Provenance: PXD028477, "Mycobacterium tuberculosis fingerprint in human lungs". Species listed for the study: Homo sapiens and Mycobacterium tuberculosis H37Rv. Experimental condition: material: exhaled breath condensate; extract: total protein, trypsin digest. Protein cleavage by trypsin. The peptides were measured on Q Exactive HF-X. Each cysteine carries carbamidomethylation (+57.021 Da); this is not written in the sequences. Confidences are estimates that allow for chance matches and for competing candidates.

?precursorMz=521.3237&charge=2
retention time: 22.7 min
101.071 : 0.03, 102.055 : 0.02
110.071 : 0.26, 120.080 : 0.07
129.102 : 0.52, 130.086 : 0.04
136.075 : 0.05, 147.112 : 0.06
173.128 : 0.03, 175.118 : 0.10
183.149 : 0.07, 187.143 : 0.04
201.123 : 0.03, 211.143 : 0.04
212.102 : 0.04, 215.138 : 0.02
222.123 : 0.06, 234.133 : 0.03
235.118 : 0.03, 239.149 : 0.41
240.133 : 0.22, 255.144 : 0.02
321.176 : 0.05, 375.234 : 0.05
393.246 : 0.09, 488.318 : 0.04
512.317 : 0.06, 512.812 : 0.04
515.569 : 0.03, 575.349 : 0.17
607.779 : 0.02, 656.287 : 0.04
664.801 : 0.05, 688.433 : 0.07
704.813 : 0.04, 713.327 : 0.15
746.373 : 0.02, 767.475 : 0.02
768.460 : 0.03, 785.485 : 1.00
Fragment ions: {"y1": 175.118, "y3": 375.234, "y4": 488.318, "y5": 575.349, "y6": 688.433, "y7": 785.485, "y7++": 393.246, "b7": 768.460, "y7-H2O": 767.475, "b2-H2O": 239.149, "b2-NH3": 240.133, "a1": 101.071, "p-H2O++": 512.317, "p-NH3++": 512.812, "internal-LS-CO": 173.128, "internal-PL-CO": 183.149, "internal-IT-CO": 187.143, "internal-LS": 201.123, "internal-PL": 211.143, "internal-IT": 215.138}
Plausible peptides:
1. QKPLSITVR 0.99
Formula: C46H84N14O13
Calculated mass: 1040.6342 Da
Precursor error: -1.3 ppm
Intensity explained: 62%
Bonds covered: 7 of 8
Protein: Complement C3 (C3, P01024)
Location: 417-425
Protein's organism: Homo sapiens
Termini: one end was not made by the enzyme